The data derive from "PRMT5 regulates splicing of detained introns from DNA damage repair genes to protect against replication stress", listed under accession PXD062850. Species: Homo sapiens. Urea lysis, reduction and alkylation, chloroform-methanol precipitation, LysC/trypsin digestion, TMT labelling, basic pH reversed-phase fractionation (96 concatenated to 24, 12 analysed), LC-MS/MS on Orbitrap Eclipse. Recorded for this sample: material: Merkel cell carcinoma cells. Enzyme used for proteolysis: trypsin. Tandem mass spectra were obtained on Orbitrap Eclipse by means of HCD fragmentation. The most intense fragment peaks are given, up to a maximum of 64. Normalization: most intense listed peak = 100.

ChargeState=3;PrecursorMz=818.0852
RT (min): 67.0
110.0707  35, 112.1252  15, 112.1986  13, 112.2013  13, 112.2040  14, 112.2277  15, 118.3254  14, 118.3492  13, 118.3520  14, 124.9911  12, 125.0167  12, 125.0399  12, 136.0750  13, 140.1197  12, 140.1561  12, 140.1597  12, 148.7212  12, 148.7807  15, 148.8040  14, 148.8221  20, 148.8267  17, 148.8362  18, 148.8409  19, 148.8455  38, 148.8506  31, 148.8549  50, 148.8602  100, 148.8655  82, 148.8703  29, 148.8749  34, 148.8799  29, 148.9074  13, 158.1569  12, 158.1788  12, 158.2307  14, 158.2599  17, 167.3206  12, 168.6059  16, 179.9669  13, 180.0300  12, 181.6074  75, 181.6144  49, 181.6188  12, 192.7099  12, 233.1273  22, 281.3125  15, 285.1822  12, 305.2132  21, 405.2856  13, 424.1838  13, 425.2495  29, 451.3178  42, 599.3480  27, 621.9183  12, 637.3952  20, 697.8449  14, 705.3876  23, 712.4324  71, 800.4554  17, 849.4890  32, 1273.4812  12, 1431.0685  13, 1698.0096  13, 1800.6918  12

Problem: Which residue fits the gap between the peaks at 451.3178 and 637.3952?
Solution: The observed gap, 186.0774, agrees with the residue mass of tryptophan (W), 186.0793.

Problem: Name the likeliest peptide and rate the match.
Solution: [TMTpro]-FFIHYPYC[Carbamidomethyl]YGYWK[TMTpro], probability 0.98

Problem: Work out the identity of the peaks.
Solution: {"451.3178": "y1 +K[TMTpro]", "637.3952": "y2 +W", "800.4554": "y3 +Y", "599.3480": "b2 +[TMTpro]-FF", "712.4324": "b3 +I", "849.4890": "b4 +H", "425.2495": "b4(2+)", "110.0707": "imm H", "136.0750": "imm Y", "305.2132": "tag ion"}